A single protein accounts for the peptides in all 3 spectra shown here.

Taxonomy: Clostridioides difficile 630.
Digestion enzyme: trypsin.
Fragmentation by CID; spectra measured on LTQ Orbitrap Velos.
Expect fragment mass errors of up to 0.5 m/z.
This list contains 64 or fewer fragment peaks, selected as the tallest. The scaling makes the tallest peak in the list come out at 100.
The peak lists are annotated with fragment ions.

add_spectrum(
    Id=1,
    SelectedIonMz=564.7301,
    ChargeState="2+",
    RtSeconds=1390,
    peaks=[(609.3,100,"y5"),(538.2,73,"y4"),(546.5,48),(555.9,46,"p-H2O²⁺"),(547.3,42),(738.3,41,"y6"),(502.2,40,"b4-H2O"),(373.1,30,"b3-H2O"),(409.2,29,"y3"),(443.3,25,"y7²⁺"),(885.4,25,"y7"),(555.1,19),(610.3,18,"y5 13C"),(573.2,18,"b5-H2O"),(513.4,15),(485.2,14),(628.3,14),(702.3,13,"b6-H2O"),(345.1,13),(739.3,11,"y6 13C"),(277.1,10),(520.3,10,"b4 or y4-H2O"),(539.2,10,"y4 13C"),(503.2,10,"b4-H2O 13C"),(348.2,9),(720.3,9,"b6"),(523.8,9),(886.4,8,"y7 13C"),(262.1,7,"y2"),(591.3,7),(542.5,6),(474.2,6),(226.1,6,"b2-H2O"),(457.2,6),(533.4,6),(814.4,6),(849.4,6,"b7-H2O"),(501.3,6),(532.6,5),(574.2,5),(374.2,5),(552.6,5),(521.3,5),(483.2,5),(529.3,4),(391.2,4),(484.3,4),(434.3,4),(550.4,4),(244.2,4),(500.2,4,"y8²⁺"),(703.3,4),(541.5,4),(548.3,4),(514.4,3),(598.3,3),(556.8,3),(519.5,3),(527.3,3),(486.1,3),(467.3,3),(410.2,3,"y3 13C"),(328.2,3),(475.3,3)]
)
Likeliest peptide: ENFEAEM(ox)DK
Conf.: firm, 99%

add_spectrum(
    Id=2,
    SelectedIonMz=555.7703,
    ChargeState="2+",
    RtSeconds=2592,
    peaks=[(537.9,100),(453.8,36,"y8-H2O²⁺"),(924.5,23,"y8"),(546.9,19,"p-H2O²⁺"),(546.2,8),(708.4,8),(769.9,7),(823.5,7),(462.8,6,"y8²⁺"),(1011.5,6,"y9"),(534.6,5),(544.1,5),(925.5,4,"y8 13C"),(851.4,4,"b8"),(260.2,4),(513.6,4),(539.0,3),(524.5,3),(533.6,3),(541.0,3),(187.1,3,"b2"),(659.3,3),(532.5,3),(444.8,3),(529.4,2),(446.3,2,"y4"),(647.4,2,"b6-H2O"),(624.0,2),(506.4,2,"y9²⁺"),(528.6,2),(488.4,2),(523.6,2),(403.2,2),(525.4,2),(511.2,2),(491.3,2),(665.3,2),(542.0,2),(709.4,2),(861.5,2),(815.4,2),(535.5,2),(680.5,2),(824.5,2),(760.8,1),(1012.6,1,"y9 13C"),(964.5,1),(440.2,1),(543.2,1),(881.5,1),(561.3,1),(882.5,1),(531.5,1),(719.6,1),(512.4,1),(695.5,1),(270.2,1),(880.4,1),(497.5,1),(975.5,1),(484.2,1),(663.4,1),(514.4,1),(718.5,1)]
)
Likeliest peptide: VSTDFDADLK
Conf.: firm, 99%

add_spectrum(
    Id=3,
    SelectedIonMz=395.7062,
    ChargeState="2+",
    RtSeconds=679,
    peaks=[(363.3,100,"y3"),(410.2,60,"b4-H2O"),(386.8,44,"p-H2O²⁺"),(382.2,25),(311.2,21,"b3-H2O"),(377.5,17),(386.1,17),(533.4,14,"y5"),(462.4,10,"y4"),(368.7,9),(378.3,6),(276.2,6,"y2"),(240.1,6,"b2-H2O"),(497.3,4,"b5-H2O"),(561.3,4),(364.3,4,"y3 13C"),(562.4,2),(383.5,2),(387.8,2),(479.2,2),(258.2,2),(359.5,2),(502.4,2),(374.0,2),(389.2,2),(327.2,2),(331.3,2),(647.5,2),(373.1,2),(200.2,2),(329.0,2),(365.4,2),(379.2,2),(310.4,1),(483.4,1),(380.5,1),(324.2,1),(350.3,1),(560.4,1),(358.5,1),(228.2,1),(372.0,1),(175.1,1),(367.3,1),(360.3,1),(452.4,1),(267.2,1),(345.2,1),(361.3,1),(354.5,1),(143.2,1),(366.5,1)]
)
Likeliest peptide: EQAVSTR
Conf.: firm, 99%

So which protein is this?
Methionine--tRNA ligase (metG, Q181D9).

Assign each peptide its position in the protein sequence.
VSTDFDADLK (378-387), EQAVSTR (388-394), ENFEAEMDK (395-403).

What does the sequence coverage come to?
Coverage = 26/645 residues = 4%.